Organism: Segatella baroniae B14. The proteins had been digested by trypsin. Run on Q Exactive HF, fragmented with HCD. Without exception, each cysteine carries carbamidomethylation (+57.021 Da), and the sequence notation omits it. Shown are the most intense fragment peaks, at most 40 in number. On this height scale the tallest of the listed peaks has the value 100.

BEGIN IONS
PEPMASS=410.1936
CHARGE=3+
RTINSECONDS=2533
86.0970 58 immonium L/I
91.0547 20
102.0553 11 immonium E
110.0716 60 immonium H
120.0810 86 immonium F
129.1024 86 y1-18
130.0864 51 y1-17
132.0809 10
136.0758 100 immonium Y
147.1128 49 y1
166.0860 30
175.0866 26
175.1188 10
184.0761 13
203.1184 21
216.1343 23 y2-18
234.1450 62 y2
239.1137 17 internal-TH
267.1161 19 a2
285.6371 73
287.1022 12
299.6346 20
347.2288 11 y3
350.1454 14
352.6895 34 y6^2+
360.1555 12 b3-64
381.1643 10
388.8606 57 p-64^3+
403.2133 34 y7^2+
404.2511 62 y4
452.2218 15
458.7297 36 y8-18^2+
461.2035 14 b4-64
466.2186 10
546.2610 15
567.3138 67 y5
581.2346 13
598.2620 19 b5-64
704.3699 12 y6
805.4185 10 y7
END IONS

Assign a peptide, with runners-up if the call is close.
M[Oxidation]FETHYGLSK
Confidence: secure

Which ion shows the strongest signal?
The m/z 136.0758 peak is immonium Y, meaning the immonium ion of tyrosine.